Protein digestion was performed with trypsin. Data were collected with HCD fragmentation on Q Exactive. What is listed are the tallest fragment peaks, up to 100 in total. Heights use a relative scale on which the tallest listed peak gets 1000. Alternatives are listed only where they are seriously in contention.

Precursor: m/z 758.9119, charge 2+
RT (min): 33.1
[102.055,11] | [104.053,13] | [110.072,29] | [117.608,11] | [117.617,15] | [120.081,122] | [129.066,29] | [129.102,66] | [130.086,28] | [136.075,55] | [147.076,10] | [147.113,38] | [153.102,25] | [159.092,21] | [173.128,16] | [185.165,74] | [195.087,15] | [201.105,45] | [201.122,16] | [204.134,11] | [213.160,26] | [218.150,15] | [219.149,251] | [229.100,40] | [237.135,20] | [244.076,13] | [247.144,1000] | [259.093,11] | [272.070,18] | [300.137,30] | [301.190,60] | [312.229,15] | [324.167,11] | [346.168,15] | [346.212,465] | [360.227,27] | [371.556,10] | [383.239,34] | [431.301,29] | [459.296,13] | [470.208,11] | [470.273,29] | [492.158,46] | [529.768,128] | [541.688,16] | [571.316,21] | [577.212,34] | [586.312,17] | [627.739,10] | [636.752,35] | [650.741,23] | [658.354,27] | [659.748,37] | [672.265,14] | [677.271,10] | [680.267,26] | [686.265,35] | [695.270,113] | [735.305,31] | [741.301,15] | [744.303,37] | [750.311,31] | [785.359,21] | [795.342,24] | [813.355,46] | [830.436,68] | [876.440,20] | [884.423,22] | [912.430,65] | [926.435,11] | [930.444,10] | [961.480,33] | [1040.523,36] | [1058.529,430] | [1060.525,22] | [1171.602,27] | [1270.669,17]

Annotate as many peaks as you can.
ion	m/z
y1	147.11
y3	383.24
y4	470.27
y5	571.32
y6	658.35
y8	830.44
y9	961.48
y10	1058.53
y10²⁺	529.77
y11	1171.60
y11²⁺	586.31
y12	1270.67
b2	247.14
b3	346.21
b4	459.30
y1-H2O	129.10
y1-NH3	130.09
y10-H2O	1040.52
a2	219.15
a4	431.30
int(VI-CO)	185.17
int(PM-CO)	201.11
int(VI)	213.16
int(PM)	229.10
int(HV)	237.14
int(PMA)	300.14
int(SHV)	324.17
int(FVI)	360.23
imm(M)	104.05
imm(H)	110.07
imm(F)	120.08

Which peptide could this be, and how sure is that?
VFVIPMATSTSHVK (99%)

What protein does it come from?
Serum amyloid P-component (P86693), residues 9 to 22; number of other genes with the same peptide: 2.

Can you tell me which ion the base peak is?
The peak at m/z 247.144 comes from b2, that is, the first 2 residues (VF), charge 1+.

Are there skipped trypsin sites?
Count: 0.

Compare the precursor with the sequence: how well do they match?
Calc. m/z 758.9132, error -1.8 ppm.